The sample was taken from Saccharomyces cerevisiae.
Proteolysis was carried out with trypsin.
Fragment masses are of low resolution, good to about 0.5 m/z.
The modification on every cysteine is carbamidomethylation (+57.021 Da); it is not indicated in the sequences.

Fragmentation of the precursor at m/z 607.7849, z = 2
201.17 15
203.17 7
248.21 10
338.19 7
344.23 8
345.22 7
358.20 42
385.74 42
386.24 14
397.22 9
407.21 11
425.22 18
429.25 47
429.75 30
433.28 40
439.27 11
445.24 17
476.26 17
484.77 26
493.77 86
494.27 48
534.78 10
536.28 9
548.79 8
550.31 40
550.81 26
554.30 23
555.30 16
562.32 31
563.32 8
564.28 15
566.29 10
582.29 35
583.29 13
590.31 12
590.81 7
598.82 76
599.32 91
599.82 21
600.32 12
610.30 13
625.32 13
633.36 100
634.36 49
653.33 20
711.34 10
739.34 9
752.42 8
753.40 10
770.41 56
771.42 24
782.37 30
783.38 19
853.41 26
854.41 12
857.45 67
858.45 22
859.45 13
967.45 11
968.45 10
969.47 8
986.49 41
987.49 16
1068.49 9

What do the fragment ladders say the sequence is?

The neutral mass calculated from the precursor m/z 607.7849 and charge 2+ is 1213.555 Da.

y ladder, starting at 19.018 for water plus a proton, read from the C-terminus:
y2 248.21: +229.19 = perhaps D + N, or K/Q + T (order unknown)
y4 433.28: +185.07 = perhaps A + N, or G + K/Q (order unknown)
y5 562.32: +129.04 = E
y6 633.36: +71.04 = A
y7 770.41: +137.05 = H
y8 857.45: +87.04 = S
y9 986.49: +129.04 = E
Remainder from the last y ion to MH+: 228.07 = perhaps D + L/I, or E + V, or M + P, or N + N (order unknown)

b series, read from the N-terminus, starting from a proton (1.007):
b(n) 358.20: +357.19 = unidentified residues
b(n) 445.24: +87.04 = S
b(n) 582.29: +137.05 = H
b(n) 653.33: +71.04 = A
b(n) 782.37: +129.04 = E
b(n) 853.41: +71.04 = A
b(n) 967.45: +114.04 = N
b(n) 1068.49: +101.04 = T
From the final b ion to the full peptide (MH+, water subtracted): 128.06 = K/Q

These steps get as far as <gap 228.07>ESHAEANT(K/Q), leaving the gaps open.

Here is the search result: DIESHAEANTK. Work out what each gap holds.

The gap of 228.07 is DI, calculated 228.111.
Peptide mass: 1213.557 Da (calculated).

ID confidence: 99%
Assignments:
- y6+, 633.36
- y9++, 493.77
- prec-H2O++, 598.82
- y8+, 857.45
- y7+, 770.41
- y6+ iso1, 634.36
- y8++, 429.25
- y7++, 385.74
- b3+, 358.20
- y9+, 986.49
- y10++, 550.31
- y4+, 433.28
- b5+, 582.29
- y5+, 562.32
- b7+, 782.37
- b8+, 853.41
- y7+ iso1, 771.42
- a5+, 554.30
- y8+ iso1, 858.45
- b6+, 653.33
- b7+ iso1, 783.38
- b4+, 445.24
- y9+ iso1, 987.49
- a2+, 201.17
- b5-H2O+, 564.28
- a6+, 625.32
- b5+ iso1, 583.29
- b8+ iso1, 854.41
- b9+, 967.45
- y2+, 248.21
- b10++, 534.78
- y7-NH3+, 753.40
- b10+, 1068.49
- y3-H2O+, 344.23
- y5+ iso1, 563.32
- y7-H2O+, 752.42